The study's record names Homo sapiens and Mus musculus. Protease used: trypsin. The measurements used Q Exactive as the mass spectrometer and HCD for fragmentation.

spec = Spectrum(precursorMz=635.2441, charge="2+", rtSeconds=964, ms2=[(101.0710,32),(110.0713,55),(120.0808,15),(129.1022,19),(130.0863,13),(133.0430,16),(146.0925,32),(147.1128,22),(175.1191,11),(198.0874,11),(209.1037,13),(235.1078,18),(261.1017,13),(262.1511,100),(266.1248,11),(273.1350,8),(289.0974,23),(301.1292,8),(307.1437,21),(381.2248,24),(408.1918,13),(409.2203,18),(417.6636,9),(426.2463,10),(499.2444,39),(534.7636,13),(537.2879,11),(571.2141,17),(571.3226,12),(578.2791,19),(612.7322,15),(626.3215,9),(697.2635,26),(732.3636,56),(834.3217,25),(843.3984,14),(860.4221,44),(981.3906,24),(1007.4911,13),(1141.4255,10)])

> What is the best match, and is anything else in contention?
[+57.0215]-AC[+57.0215]FHC[+57.0215]ETC[+57.0215]K
Certainty: 0.85
Next best: something else 0.15

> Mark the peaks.
mz,ion
147.1128,y1 +K
307.1437,y2 +C[+57.0215]
408.1918,y3 +T
697.2635,y5 +C[+57.0215]E
834.3217,y6 +H
417.6636,y6^2
981.3906,y7 +F
1141.4255,y8 +C[+57.0215]
571.2141,y8^2
289.0974,b2 +[+57.0215]-AC[+57.0215]
129.1022,y1-H2O
130.0863,y1-NH3
101.0710,a1
261.1017,a2
110.0713,H immonium
120.0808,F immonium
133.0430,C(cam) immonium